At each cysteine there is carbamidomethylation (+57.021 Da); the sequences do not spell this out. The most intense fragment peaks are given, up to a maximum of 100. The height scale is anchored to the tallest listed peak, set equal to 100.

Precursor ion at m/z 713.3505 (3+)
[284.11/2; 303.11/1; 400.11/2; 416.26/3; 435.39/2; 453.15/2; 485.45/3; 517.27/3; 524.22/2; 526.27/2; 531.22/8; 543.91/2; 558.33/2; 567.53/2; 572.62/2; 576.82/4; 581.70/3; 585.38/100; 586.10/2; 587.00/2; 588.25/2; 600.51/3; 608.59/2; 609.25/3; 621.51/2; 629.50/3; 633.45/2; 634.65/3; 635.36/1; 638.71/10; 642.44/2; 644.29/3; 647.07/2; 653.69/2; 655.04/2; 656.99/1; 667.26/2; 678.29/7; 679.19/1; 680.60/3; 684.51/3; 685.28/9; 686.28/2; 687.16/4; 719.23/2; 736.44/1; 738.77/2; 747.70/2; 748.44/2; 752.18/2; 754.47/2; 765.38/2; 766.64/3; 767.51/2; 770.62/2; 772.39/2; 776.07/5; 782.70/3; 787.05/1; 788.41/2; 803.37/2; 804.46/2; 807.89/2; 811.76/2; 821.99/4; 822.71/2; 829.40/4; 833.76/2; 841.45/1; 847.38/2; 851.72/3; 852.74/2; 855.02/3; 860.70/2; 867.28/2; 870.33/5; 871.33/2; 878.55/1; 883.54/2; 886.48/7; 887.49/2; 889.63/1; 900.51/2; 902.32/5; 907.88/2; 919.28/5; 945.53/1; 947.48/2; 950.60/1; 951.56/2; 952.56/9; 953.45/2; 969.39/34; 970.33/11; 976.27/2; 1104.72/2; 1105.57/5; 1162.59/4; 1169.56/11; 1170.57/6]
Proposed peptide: AGDCLANPAVPWGQGIDIQR (99%)
Modified residues: only the fixed ones; Calculated monoisotopic mass: 2137.0375 Da; Precursor mass error: -3.6 ppm; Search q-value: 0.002; Stretches of unproven order: A1-L5, N7-A9, P11-W12, Q14-G15, I18-R20
Ions assigned:
mz,ion
416.26,y3+
517.27,b5+
531.22,y4+
585.38,y10++
644.29,y5+
685.28,b7-NH3+
686.28,b7-NH3+ isotope
776.07,y14++
829.40,y7+
870.33,b9+
871.33,b9+ isotope
886.48,y8+
887.49,y8+ isotope
969.39,b10+
970.33,b10+ isotope
1169.56,y10+
1170.57,y10+ isotope

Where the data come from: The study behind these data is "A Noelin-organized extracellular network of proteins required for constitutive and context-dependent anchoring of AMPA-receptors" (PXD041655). The study covers Mus musculus and Rattus norvegicus. Sample details: method: Orbitrap Elite, nanoLC-MS/MS, CID top-10, positive; genotype: Noelin-1/2/3 triple knockout; treatment: affinity purification with anti-GluA1-4 antibody mix. Enzymatic digestion was performed using trypsin. The experiment used CID for fragmentation. Fragments were measured at unit resolution, so match them within 0.5 m/z.